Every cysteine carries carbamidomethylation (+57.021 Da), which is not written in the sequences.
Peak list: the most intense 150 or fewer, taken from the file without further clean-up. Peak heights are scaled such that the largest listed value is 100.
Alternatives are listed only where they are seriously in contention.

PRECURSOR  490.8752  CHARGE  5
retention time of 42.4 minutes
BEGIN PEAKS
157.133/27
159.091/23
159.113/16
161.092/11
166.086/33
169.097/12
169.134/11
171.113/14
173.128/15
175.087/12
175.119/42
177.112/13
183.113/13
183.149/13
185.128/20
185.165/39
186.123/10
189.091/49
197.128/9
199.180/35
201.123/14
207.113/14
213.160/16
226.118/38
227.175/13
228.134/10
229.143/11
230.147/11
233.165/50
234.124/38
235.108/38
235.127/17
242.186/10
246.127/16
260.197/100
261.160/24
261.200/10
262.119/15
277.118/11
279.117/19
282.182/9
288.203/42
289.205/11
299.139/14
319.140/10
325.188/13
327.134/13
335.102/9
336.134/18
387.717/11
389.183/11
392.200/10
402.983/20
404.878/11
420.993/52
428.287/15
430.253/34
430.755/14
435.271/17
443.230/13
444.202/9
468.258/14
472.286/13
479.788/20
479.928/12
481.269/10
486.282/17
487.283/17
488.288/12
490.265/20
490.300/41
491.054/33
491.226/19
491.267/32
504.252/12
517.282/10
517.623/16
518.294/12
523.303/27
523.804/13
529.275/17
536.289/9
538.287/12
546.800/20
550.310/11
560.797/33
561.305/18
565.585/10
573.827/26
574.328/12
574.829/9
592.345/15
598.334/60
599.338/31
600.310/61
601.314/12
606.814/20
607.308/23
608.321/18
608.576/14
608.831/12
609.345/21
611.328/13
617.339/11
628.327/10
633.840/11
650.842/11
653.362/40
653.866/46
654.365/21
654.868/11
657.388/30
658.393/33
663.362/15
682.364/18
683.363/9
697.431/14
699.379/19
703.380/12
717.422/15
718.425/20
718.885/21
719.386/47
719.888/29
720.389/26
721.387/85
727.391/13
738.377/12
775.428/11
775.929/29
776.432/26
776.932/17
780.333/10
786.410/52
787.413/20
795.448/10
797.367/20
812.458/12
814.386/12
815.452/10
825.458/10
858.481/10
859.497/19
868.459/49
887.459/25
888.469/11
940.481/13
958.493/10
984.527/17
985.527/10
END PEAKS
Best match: DFKNGSMKVLIATSVASRGLDIK - 90%
Mods: none; Calculated mass: 2449.3363 Da; Precursor error: +1.4 ppm; Backbone bonds with an ion: 9 of 22; Species: Drosophila melanogaster; Measured neutral mass: 2449.340 Da
Assigned peaks: 235.108 = a2, 242.186 = y2-H2O, 260.197 = y2, 261.200 = y2 isotope, 430.253 = y8²⁺, 430.755 = y8²⁺ isotope, 479.788 = y9²⁺, 504.252 = b9²⁺, 523.303 = y10²⁺, 523.804 = y10²⁺ isotope, 560.797 = b10²⁺, 573.827 = y11²⁺, 574.328 = y11²⁺ isotope, 574.829 = y11²⁺ 2nd isotope, 609.345 = y12²⁺, 617.339 = b11²⁺, 703.380 = b13²⁺, 738.377 = b14-NH3²⁺, 780.333 = b7, 859.497 = y8

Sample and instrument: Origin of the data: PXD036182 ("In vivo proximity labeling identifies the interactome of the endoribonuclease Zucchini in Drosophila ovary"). Source species: Drosophila melanogaster. Recorded for this sample: material: ovary; genotype: transgenic Zucchini-TurboID; treatment: bait: Zucchini-TurboID; extract: streptavidin-enriched biotinylated peptides. Digestion protease: trypsin. MS2 spectra: HCD, acquired on Orbitrap Eclipse.